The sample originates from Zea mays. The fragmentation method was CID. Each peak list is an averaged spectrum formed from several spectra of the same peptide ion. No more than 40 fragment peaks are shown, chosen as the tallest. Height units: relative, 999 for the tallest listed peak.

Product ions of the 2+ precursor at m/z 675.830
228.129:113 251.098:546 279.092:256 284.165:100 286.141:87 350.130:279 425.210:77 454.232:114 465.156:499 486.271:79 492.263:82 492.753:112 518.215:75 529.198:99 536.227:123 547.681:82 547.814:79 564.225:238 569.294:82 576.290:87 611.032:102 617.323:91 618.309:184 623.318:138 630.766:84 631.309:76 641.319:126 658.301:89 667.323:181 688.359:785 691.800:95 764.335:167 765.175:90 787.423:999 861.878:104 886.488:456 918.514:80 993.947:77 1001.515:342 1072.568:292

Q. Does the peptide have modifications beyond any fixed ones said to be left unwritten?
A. No, none to report.

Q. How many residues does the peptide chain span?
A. Its length is 12 residues.

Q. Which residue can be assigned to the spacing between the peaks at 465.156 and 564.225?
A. With a residue mass of 99.068, valine (V) matches the gap of 99.069.

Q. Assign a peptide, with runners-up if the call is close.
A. DYADVVTTTTHK - 99%

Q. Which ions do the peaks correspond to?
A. y2 (284.165), y6 (688.359), y7 (787.423), y8 (886.488), y9 (1001.515), y10 (1072.568), y11^2 (618.309), b2 (279.092), b3 (350.130), b4 (465.156), b5 (564.225), b7 (764.335), y5-H2O (569.294), y9-H2O^2 (492.263), y9-NH3^2 (492.753), a2 (251.098), a5 (536.227), int ADV (286.141)

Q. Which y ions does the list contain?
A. y2, y6, y7, y8, y9, y10 and y11.

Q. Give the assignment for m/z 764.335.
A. mz=764.335; ion=b7; description=the first 7 residues (DYADVVT), charge 1+

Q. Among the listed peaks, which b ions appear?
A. b2, b3, b4, b5 and b7.